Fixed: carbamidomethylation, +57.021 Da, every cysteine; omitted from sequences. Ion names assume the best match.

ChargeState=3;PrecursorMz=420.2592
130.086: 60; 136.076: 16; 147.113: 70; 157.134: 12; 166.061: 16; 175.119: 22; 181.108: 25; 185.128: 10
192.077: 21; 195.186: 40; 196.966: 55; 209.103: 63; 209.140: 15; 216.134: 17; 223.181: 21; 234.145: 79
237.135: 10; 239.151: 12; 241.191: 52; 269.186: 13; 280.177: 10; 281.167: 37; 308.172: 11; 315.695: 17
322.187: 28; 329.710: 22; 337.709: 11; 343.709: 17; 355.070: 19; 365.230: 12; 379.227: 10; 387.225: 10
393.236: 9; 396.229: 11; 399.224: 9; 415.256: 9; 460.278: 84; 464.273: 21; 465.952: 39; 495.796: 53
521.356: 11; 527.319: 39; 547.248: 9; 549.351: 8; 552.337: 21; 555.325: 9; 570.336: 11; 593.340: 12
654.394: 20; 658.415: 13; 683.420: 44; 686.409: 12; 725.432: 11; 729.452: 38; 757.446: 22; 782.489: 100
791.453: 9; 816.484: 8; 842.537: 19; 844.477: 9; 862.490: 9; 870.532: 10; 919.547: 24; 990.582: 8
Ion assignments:
- y1, 147.113
- y2, 234.145
- y5, 527.319
- y6, 683.420
- y7, 782.489
- y8, 919.547
- y8(2+), 460.278
- y9, 990.582
- y9(2+), 495.796
- y10(2+), 552.337
- b2, 269.186
- b7(2+), 415.256
- y1-NH3, 130.086
- y2-H2O, 216.134
- a2, 241.191
- int LA-CO, 157.134
- int AH-CO, 181.108
- int LA, 185.128
- int AH, 209.103
- int HV-CO, 209.140
- int HV, 237.135
- int AHV, 308.172
- int LAH, 322.187
- int HVR, 393.236
- int AHVR, 464.273
Sequence: (ac)-LLAHVRPPVSK
Confidence: near certain
Elemental formula: C58H99N17O14 | Calculated monoisotopic mass: 1257.7557 Da | Precursor error: +0.0 ppm | From protein: ATP-dependent 6-phosphofructokinase, muscle type (PFKM, P08237) | Species: Homo sapiens | Residues the ladder does not order: P8-V9

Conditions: The biological material was derived from Homo sapiens. The sample: clinical group: histologically normal; time: fetal; material: heart; extract: SDS-PAGE gel protein fractionation; method: gel fractionation, LTQ Orbitrap Velos; fraction: 11. The proteins were cleaved with trypsin. The method of fragmentation was HCD.